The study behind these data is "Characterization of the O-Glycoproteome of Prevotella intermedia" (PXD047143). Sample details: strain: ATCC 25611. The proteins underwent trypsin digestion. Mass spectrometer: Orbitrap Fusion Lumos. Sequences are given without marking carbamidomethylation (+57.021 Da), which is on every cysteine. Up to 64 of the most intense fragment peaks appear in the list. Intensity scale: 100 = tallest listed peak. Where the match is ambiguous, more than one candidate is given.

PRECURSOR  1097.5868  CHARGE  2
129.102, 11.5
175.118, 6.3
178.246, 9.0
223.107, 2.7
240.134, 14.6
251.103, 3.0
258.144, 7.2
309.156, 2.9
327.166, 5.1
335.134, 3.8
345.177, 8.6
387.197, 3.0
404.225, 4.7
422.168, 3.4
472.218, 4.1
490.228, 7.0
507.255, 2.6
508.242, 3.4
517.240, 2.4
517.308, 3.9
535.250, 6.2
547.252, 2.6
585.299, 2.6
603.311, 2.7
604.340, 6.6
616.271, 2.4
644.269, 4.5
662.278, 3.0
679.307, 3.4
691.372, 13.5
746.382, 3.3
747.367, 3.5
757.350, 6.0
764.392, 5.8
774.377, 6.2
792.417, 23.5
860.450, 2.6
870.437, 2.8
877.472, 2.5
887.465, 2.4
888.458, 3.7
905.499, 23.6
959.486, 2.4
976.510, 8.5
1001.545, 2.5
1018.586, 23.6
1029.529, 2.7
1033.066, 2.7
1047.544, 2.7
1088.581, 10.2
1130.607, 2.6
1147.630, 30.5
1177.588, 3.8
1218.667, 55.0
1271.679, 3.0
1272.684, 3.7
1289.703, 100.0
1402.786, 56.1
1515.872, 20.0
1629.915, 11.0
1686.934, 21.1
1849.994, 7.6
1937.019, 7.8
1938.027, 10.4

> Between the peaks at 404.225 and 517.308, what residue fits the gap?
Peak-to-peak difference 113.083; matches leucine or isoleucine (L/I), residue mass 113.084.

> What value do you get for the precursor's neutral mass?
Neutral mass = 2 × (m/z − 1.00728) = 2193.159 Da.

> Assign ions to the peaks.
1289.70: y12, 1402.79: y13, 1218.67: y11, 1147.63: y10, 1018.59: y9, 905.50: y8, 792.42: y7, 1686.93: y16, 1515.87: y14, 240.13: b2-H2O, 691.37: y6, 1629.92: y15, 1938.03: y18 isotope, 1088.58: precursor-H2O^2, 345.18: b3, 976.51: b9, 1937.02: y18, 1849.99: y17, 258.14: b2, 490.23: b4-H2O, 604.34: y5, 175.12: y1, 774.38: b7-H2O, 327.17: b3-H2O, 404.23: y3, 517.31: y4, 335.13: internal YGN, 1272.68: y12-NH3, 508.24: b4, 679.31: b6, 422.17: internal SYGN, 251.10: internal SY, 387.20: y3-NH3, 662.28: b6-NH3, 1047.54: b10, 1029.53: b10-H2O, 1033.07: y19^2, 223.11: internal SY-CO, 1130.61: y10-NH3, 547.25: b5-H2O, 887.47: b8-H2O, 959.49: b9-NH3

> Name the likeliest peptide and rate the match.
EKSYGNLLAAELLTSSLQTR (0.99)

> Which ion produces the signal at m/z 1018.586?
At m/z 1018.586 the ion is y9, which denotes the last 9 residues (LLTSSLQTR), charge 1+.